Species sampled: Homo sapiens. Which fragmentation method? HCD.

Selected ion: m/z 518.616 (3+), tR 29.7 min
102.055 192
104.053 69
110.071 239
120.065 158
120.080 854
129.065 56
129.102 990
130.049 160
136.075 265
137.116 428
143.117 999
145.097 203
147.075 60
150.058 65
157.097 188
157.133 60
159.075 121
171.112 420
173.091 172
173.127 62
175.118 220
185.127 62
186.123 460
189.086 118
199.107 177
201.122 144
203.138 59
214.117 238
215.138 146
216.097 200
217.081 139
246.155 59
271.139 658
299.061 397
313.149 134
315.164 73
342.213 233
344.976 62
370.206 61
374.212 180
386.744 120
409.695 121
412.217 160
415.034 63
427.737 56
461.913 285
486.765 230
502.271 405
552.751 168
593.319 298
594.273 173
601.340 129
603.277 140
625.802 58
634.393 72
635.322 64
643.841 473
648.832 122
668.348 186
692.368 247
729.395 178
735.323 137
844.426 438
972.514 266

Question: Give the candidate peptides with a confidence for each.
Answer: GLPTNVKDQVQQAR
Certainty: secure
Lower-ranked matches: none

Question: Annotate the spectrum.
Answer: 175.118 is y1; 246.155 is y2; 374.212 is y3; 502.271 is y4; 601.340 is y5; 729.395 is y6; 844.426 is y7; 972.514 is y8; 486.765 is y8²⁺; 593.319 is y10²⁺; 643.841 is y11²⁺; 692.368 is y12²⁺; 461.913 is y12³⁺; 171.112 is b2; 635.322 is y11-NH3²⁺; 143.117 is a2; 313.149 is internal PTN; 315.164 is internal TNV; 342.213 is internal NVK; 412.217 is internal PTNV